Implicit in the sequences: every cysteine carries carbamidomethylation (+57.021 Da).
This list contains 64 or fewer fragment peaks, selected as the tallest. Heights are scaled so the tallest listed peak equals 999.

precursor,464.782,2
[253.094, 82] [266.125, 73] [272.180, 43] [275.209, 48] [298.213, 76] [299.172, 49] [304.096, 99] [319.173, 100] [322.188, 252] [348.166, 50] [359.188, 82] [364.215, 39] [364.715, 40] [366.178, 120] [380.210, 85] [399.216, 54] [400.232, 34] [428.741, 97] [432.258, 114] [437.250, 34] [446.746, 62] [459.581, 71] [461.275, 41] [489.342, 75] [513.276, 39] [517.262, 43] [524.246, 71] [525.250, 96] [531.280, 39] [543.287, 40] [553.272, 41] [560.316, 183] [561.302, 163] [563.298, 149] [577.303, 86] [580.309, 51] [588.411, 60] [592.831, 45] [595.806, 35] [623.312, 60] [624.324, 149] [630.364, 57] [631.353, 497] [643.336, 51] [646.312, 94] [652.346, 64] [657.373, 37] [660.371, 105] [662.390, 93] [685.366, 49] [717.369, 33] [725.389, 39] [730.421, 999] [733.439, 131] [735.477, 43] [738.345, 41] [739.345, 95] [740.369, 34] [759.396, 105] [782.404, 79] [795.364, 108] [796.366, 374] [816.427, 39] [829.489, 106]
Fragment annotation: 319.173 y3; 432.258 y4; 560.316 y5; 631.353 y6; 730.421 y7; 829.489 y8; 298.213 b3; 543.287 y5-NH3; 299.172 int. VAQ
Possible peptides:
1. VVVAQLGSR	99%
Modified residues: none
Chemical formula: C40H73N13O12
Bond coverage: 6 of 8
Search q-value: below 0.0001
Protein: Chemotaxis protein CheW (MXAN_6963, Q1CWZ5)
Protein's organism: Myxococcus xanthus
Observed mass: 927.549 Da
Order taken from the database: G7-R9
Likely interfering peptide: MGDVSDFR, charge 2, m/z 463.70; its peaks: 304.096 b3; 322.188 y2; 524.246 y4; 623.312 y5; 738.345 y6; 795.364 y7

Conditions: The material is from Myxococcus xanthus DK 1622. The protease here was trypsin. The peptide ions were fragmented by HCD; the mass spectrometer was Orbitrap Exploris 480.